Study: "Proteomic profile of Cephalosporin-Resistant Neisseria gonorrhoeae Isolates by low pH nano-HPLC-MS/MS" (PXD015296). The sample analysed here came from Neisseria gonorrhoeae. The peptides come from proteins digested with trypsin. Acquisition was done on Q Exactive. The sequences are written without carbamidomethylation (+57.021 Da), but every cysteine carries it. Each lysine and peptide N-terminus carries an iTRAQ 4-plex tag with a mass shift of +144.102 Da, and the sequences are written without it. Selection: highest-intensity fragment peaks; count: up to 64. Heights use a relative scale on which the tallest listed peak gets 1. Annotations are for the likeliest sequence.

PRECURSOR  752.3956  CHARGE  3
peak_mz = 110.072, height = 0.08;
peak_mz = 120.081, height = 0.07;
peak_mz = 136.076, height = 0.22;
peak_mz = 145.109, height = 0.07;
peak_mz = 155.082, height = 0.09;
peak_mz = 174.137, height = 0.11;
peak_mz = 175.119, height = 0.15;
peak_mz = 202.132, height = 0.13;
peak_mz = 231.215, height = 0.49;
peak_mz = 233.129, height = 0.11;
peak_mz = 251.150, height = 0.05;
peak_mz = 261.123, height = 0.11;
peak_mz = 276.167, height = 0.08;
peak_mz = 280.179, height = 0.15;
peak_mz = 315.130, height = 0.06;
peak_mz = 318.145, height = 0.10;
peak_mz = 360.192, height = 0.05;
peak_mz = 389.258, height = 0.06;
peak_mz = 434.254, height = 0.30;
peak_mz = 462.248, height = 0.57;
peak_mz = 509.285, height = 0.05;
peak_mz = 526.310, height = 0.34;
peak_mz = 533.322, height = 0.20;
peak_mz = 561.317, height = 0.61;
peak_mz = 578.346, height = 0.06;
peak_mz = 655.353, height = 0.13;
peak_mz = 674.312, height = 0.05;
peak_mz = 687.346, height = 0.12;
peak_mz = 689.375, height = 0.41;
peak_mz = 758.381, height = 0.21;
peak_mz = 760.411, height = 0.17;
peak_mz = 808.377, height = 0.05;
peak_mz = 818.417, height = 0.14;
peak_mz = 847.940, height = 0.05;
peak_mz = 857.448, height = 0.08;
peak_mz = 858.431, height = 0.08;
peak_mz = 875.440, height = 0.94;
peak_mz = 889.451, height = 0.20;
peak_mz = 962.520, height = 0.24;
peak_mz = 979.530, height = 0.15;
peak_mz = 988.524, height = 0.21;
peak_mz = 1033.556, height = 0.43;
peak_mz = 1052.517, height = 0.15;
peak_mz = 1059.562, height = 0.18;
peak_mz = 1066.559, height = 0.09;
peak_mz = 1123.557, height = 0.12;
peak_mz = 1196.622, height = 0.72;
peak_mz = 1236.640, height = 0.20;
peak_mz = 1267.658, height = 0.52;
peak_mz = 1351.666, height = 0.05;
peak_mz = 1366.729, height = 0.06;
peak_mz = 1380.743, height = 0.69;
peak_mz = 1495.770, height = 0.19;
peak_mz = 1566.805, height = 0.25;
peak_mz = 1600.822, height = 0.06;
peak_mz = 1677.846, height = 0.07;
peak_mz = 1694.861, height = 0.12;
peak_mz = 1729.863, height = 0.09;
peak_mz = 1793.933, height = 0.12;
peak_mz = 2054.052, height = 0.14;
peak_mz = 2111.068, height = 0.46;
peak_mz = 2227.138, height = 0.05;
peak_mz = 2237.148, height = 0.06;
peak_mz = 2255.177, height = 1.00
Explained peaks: 110.072 -> immonium H | 145.109 -> whole tag | 175.119 -> y1+ | 276.167 -> y2+ | 389.258 -> y3+ | 655.353 -> b10++ | 857.448 -> y8-H2O+ | 858.431 -> y8-NH3+ | 1059.562 -> y10+ | 1196.622 -> b9+ | 1380.743 -> b11+ | 1566.805 -> b13+
Candidate: MENHLAGLWIAGEVSNLTR
How sure: probable, 90%
Close rivals: none
PTMs: only the fixed ones; Calculated monoisotopic mass: 2254.1650 Da; Share of listed intensity explained: 19%; Neutral mass: 2254.165 Da